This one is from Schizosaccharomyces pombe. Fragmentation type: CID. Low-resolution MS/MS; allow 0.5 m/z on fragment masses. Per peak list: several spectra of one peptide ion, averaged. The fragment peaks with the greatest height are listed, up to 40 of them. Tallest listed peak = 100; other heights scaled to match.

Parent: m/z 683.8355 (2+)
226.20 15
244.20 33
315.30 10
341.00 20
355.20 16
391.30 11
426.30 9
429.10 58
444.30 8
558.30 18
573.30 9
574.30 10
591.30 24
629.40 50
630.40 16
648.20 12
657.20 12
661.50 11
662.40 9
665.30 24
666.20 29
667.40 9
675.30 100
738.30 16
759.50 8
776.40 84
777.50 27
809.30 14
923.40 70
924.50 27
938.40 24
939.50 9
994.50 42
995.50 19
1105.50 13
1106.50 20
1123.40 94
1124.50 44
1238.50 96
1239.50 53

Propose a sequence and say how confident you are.
  KDEAFFAENAPK | almost certain

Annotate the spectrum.
y2 244.20
y4 429.10
y5 558.30
y6 629.40
y7 776.40
y8 923.40
y9 994.50
y11 1238.50
b4 444.30
b5 591.30
b6 738.30
b7 809.30
b8 938.40
b3-H2O 355.20
b4-H2O 426.30
b5-H2O 573.30
b5-NH3 574.30
b2-H2O or y2-H2O 226.20
y3 or y6++ 315.30
b10-H2O or y10-H2O 1105.50
b10-NH3 or y10-NH3 1106.50
y10 or b10 1123.40
parent-H2O++ 675.30
y6 isotope 630.40
y7 isotope 777.50
y8 isotope 924.50
b8 isotope 939.50
y9 isotope 995.50
y11 isotope 1239.50

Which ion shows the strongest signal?
m/z 675.30 represents parent-H2O++, namely the whole peptide after loss of water.